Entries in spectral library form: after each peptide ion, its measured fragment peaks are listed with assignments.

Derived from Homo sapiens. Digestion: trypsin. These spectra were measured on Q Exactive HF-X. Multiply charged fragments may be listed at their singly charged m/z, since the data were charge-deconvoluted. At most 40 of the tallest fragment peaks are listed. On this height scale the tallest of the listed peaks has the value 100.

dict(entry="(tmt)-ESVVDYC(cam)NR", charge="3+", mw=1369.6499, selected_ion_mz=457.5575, peak_list=[
    (110.072,10),
    (120.081,5),
    (133.043,11,"imm. C(cam)"),
    (136.076,43,"imm. Y"),
    (158.093,7,"y1-NH3"),
    (175.120,24,"y1"),
    (199.652,16),
    (214.129,6),
    (230.171,52,"whole tag"),
    (251.104,19),
    (272.136,11,"y2-NH3"),
    (281.184,5),
    (289.163,12,"y2"),
    (330.235,5),
    (331.219,8,"a1"),
    (358.740,13),
    (359.214,31,"b1"),
    (376.277,23),
    (408.274,5),
    (418.251,20,"a2"),
    (428.236,13,"b2-H2O"),
    (432.167,8,"y3-NH3"),
    (446.246,100,"b2"),
    (449.194,29,"y3"),
    (487.310,5),
    (505.320,5),
    (517.320,41,"a3"),
    (527.304,10,"b3-H2O"),
    (545.315,63,"b3"),
    (606.311,6),
    (612.258,38,"y4"),
    (644.384,6,"b4"),
    (727.285,38,"y5"),
    (759.411,11,"b5"),
    (846.620,8),
    (981.555,11),
    (1512.911,15),
    (1516.926,9),
    (1669.035,13),
    (1671.042,21)
])
ID confidence: almost certain

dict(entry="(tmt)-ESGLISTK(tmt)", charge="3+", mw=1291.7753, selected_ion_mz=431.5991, peak_list=[
    (110.071,14),
    (116.071,7),
    (120.081,8),
    (136.076,3),
    (143.082,4),
    (157.134,3),
    (161.092,4,"int. ST-CO"),
    (173.150,3),
    (175.119,8),
    (188.160,3),
    (189.087,3,"int. ST"),
    (230.171,68,"whole tag"),
    (248.181,3),
    (313.244,3),
    (315.260,4),
    (331.219,5,"a1"),
    (343.255,7),
    (359.214,14,"b1"),
    (376.277,52,"y1"),
    (386.261,3),
    (418.251,3,"a2"),
    (446.246,16,"b2"),
    (456.295,4),
    (475.272,11,"a3"),
    (477.324,26,"y2"),
    (485.257,4,"b3-H2O"),
    (487.309,3),
    (503.267,100,"b3"),
    (528.336,29),
    (534.342,3),
    (546.346,3,"y3-H2O"),
    (564.357,50,"y3"),
    (588.357,61,"a4"),
    (616.352,67,"b4"),
    (729.437,3,"b5"),
    (917.619,3),
    (979.637,3),
    (985.652,3),
    (1135.760,13),
    (1138.769,15)
])
ID confidence: almost certain

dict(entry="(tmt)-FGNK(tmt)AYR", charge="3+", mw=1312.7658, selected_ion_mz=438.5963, peak_list=[
    (110.071,31),
    (112.087,12,"imm. R-NH3"),
    (115.087,7),
    (116.071,8),
    (120.081,17,"imm. F"),
    (136.076,35,"imm. Y"),
    (158.093,15,"y1-NH3"),
    (170.060,9),
    (175.119,73,"y1"),
    (186.153,6),
    (188.160,8),
    (206.093,6),
    (215.106,6),
    (230.171,90,"whole tag"),
    (321.156,8,"y2-NH3"),
    (343.255,12),
    (376.277,21),
    (377.240,7,"b1"),
    (434.261,14,"b2"),
    (474.295,9),
    (475.345,7),
    (548.304,7,"b3"),
    (565.331,10),
    (748.441,6),
    (876.375,7),
    (877.568,22,"a4"),
    (905.563,53,"b4"),
    (937.544,18,"y6"),
    (948.605,28,"a5"),
    (976.600,26,"b5"),
    (999.522,29),
    (1003.544,10),
    (1005.539,20),
    (1084.613,15),
    (1111.669,14),
    (1138.623,10),
    (1141.633,13),
    (1155.647,46),
    (1158.657,100),
    (1313.775,84,"precursor")
])
ID confidence: almost certain

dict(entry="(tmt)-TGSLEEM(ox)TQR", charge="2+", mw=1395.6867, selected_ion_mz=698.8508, peak_list=[
    (101.071,5,"imm. Q"),
    (102.055,5,"imm. E"),
    (110.072,6),
    (112.087,4,"imm. R-NH3"),
    (133.043,3),
    (141.103,3),
    (158.093,4,"y1-NH3"),
    (173.150,5),
    (175.120,19,"y1"),
    (176.160,3),
    (188.160,4),
    (214.127,9),
    (230.171,50,"whole tag"),
    (303.179,5,"y2"),
    (303.224,4,"a1"),
    (331.219,5,"b1"),
    (376.277,9),
    (412.195,5),
    (475.273,5,"b3"),
    (487.263,6,"y4-CH4SO"),
    (515.799,10),
    (546.347,4),
    (588.357,6,"b4"),
    (657.849,5),
    (717.400,10,"b5"),
    (818.448,7,"a6"),
    (846.444,9,"b6"),
    (1002.486,6,"y9-CH4SO"),
    (1157.557,4),
    (1174.570,11),
    (1176.577,22),
    (1239.656,7),
    (1241.659,4),
    (1246.662,13),
    (1268.718,4),
    (1288.672,10),
    (1332.700,100),
    (1381.675,5),
    (1396.697,6,"precursor"),
    (1396.780,23)
])
ID confidence: almost certain